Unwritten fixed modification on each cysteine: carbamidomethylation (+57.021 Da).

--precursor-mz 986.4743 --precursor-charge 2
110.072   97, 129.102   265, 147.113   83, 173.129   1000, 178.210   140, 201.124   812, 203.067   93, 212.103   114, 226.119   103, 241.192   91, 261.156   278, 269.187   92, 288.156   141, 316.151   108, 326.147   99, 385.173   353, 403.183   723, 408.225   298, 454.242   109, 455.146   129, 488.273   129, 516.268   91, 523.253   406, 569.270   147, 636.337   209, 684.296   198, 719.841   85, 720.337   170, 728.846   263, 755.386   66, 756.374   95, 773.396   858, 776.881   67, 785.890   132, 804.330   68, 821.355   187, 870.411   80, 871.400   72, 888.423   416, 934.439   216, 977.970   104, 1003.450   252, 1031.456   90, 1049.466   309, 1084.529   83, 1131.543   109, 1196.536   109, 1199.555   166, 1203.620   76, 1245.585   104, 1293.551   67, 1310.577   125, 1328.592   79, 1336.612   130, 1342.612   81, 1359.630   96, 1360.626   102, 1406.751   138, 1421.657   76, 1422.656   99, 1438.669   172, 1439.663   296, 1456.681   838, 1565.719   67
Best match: SISDLPNNKDN[Deamidated]HIDFNK
P(correct): 0.99
Modified residues: deamidation on N11
Chemical formula: C84H130N24O31
Monoisotopic mass: 1970.9334 Da
Precursor error: +0.3 ppm
Intensity explained: 83%
Bond coverage: 15 of 16
Identified fragments: {"147.113": "y1", "261.156": "y2", "408.225": "y3", "523.253": "y4", "636.337": "y5", "773.396": "y6", "888.423": "y7", "1003.450": "y8", "1131.543": "y9", "1245.585": "y10", "1359.630": "y11", "1456.681": "y12", "728.846": "y12^2", "201.124": "b2", "288.156": "b3", "403.183": "b4", "516.268": "b5", "1084.529": "b10", "1199.555": "b11", "1336.612": "b12", "129.102": "y1-H2O", "755.386": "y6-H2O", "756.374": "y6-NH3", "870.411": "y7-H2O", "871.400": "y7-NH3", "1342.612": "y11-NH3", "1438.669": "y12-H2O", "1439.663": "y12-NH3", "719.841": "y12-H2O^2", "720.337": "y12-NH3^2", "776.881": "y13-NH3^2", "934.439": "y16-NH3^2", "385.173": "b4-H2O", "173.129": "a2", "488.273": "a5", "977.970": "p-NH3^2", "203.067": "int(SD)", "212.103": "int(PN)", "316.151": "int(ISD)", "326.147": "int(PNN)", "454.242": "int(PNNK)", "569.270": "int(PNNKD)", "684.296": "int(PNNKDN[Deamidated])", "110.072": "imm(H)", "1360.626": "y11 13C"}

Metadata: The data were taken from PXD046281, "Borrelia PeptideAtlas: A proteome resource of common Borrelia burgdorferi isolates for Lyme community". The specimen is from Borreliella burgdorferi. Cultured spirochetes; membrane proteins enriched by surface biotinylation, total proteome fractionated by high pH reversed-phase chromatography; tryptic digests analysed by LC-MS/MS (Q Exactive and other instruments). Experimental condition: run type: fraction series; strain: B31-5A4; extract: total proteome, high pH reversed-phase fractionation; fraction: fraction 11.